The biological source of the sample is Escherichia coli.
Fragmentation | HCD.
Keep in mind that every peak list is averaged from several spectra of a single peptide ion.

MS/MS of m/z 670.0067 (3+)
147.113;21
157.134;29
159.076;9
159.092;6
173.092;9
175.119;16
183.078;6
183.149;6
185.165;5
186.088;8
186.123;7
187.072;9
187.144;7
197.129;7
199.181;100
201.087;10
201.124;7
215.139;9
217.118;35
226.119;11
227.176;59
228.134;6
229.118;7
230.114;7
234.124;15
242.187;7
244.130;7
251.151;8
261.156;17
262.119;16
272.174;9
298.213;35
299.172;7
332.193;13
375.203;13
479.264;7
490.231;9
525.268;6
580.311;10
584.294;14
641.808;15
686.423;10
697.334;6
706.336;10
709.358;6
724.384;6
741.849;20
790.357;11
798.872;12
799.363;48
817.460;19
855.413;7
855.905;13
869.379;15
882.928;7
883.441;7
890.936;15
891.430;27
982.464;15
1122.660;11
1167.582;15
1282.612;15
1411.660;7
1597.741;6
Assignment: LIAIN[+0.9840]AEN[+0.9840]GKLC[+57.0215]ETFANK
How sure: high
Modified residues: deamidation on N5, deamidation on N8 and carbamidomethylation on C12
Cleavages seen: 15 of 17
From protein: Quinoprotein glucose dehydrogenase (gcd, P15877)
Organism: Escherichia coli
Order not fixed by the main ion series: G9-K10
Labelled peaks: 199.181: a2+, 227.176: b2+, 799.363: y14++, 298.213: b3+, 891.430: y16++, 147.113: y1+, 741.849: y13++, 261.156: y2+, 1167.582: y10+, 1282.612: y11+, 982.464: y8+, 869.379: y7+, 641.808: y11++, 584.294: y10++, 332.193: y3+, 855.905: y15++, 790.357: y14-H2O++, 201.087: internal AE, 580.311: y5+, 706.336: y12++, 159.076: internal N[+0.9840]A-CO, 187.072: internal N[+0.9840]A, 173.092: internal AE-CO, 186.088: internal AN, 244.130: y2-NH3+, 186.123: internal GK, 479.264: y4+, 201.124: internal IN[+0.9840]-CO, 1411.660: y12+, 242.187: internal KL, 229.118: internal IN[+0.9840], 183.078: internal AE-H2O, 697.334: y12-H2O++, 709.358: y6+